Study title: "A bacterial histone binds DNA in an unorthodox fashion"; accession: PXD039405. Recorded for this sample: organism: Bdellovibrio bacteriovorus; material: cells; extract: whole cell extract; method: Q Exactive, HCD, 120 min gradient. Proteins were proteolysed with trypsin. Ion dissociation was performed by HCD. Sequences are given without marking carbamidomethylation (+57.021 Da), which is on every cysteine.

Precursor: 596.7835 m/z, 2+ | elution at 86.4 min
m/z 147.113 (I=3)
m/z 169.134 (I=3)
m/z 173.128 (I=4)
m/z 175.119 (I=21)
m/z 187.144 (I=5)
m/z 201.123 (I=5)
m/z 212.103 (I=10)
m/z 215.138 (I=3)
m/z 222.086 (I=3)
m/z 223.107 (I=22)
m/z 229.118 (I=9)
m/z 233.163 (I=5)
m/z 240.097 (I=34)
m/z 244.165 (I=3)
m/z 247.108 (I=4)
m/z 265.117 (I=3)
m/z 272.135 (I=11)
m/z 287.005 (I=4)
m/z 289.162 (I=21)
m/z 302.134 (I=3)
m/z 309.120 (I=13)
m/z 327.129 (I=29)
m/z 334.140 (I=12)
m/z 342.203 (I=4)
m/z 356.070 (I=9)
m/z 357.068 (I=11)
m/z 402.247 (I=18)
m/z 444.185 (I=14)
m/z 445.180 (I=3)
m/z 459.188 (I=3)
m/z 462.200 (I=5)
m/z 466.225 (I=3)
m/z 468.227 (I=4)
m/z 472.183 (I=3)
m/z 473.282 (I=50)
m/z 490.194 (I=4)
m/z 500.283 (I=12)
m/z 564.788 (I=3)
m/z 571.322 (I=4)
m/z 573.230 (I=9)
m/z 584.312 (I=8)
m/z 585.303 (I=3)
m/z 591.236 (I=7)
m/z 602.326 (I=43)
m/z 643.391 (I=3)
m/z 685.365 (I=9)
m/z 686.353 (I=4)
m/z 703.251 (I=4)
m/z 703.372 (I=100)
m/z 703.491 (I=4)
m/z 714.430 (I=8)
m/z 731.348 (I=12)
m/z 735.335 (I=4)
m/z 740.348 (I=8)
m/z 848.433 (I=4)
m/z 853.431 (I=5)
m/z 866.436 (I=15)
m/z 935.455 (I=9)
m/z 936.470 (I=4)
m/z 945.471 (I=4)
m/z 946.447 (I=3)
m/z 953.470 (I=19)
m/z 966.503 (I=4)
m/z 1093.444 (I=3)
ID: [Gln->pyro-Glu]-QQSYTEALNR
Match confidence: 99%
Runners-up: nothing close
Mods: cyclisation to pyroglutamate on the N-terminus | Formula: C50H77N15O19 | Precursor mass error: +0.4 ppm | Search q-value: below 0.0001 | Measured neutral mass: 1191.552 Da | Order not fixed by the main ion series: Q1-Q2
Fragment annotation: 175.119: y1, 289.162: y2, 402.247: y3, 473.282: y4, 602.326: y5, 703.372: y6, 866.436: y7, 953.470: y8, 240.097: b2, 327.129: b3, 490.194: b4, 591.236: b5, 272.135: y2-NH3, 584.312: y5-H2O, 585.303: y5-NH3, 685.365: y6-H2O, 848.433: y7-H2O, 935.455: y8-H2O, 222.086: b2-H2O, 309.120: b3-H2O, 472.183: b4-H2O, 573.230: b5-H2O, 703.251: b6-NH3, 212.103: a2, 462.200: a4, 247.108: internal-YT-H2O, 265.117: internal-YT, 302.134: internal-TEA